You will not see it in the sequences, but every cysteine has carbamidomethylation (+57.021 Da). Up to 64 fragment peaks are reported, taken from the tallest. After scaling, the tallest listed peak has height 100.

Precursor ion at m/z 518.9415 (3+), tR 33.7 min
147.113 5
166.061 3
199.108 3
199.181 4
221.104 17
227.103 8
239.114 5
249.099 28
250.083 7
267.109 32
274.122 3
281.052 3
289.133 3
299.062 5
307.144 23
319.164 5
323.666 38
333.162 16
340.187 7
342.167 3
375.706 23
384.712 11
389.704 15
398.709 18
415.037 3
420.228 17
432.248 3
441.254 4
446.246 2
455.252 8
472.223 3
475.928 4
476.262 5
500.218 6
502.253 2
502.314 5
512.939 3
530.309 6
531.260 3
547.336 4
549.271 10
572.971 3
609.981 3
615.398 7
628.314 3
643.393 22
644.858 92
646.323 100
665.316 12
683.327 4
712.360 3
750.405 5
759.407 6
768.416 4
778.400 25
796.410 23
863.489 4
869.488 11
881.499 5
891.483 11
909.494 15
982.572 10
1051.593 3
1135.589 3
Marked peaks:
m/z 147.113: y1 +K
m/z 307.144: y2 +C
m/z 420.228: y3 +L
m/z 549.271: y4 +E
m/z 646.323: y5 +P
m/z 323.666: y5^2
m/z 759.407: y6 +I
m/z 644.858: y10^2
m/z 475.928: y11^3 +H
m/z 267.109: b2 +EH
m/z 683.327: b5 +PRY
m/z 342.167: b5^2
m/z 796.410: b6 +L
m/z 398.709: b6^2
m/z 909.494: b7 +I
m/z 455.252: b7^2
m/z 1135.589: b9 +PE
m/z 289.133: y2-H2O
m/z 531.260: y4-H2O
m/z 628.314: y5-H2O
m/z 249.099: b2-H2O
m/z 502.253: b4-H2O
m/z 665.316: b5-H2O
m/z 333.162: b5-H2O^2
m/z 778.400: b6-H2O
m/z 389.704: b6-H2O^2
m/z 891.483: b7-H2O
m/z 446.246: b7-H2O^2
m/z 239.114: a2
m/z 768.416: a6
m/z 881.499: a7
m/z 512.939: prec-H2O^3
m/z 199.108: internal PE-CO
m/z 227.103: internal PE
m/z 274.122: internal LC
m/z 340.187: internal IPE
m/z 500.218: internal PELC
m/z 530.309: internal PRYL
m/z 643.393: internal PRYLI
m/z 476.262: y11^3 M+1
Assignment: EHPRYLIPELCK
ID confidence: 0.99
Molecular formula: C70H111N19O19S | Share of listed intensity explained: 80% | Bond coverage: 9 of 11 | Species: Homo sapiens | Measured neutral mass: 1553.803 Da

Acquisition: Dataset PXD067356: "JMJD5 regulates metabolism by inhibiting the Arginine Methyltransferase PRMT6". Species listed for the study: Homo sapiens and Mus musculus. Conditions of this sample: genotype: JMJD5 wild type. Enzyme used for proteolysis: trypsin. Fragmentation by HCD; spectra measured on Orbitrap Fusion Lumos.